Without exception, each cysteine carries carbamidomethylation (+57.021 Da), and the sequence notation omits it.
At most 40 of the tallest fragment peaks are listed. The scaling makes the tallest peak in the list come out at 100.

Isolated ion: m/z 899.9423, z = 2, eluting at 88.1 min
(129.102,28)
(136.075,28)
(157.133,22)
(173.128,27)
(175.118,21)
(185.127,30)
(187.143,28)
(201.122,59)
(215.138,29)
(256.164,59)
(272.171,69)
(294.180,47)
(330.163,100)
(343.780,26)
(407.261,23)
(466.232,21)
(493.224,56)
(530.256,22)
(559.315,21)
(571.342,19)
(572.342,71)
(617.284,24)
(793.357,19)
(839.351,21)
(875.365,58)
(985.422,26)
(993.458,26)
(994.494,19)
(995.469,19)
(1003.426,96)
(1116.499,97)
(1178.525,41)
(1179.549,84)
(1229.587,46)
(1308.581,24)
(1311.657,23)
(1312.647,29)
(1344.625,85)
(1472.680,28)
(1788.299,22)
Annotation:
1116.499 → y9
1003.426 → y8
1344.625 → y11
272.171 → y2
256.164 → b3
875.365 → y7
1229.587 → y10
185.127 → b2
1472.680 → y12
985.422 → y8-18
617.284 → y5
157.133 → a2
530.256 → y4
175.118 → y1
Candidate: AIAAQDLLQEESEEPR
How sure: firm, 99%
Alternative assignments: n/a
PTMs: none | Formula: C75H123N21O30 | Theoretical neutral mass: 1797.8745 Da | Matched intensity: 43% | Cleavages seen: 12 of 15 | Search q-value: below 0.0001 | From protein: AP complex subunit sigma (MEDL_31912, A0A8S3SBZ8) | Location: 130-145 | Species: Mytilus edulis | Stretches of unproven order: A1-I2

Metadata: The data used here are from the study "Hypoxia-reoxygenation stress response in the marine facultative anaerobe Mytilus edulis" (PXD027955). Organism: Mytilus edulis. The protein sample was treated with trypsin for digestion. Instrument used: Q Exactive.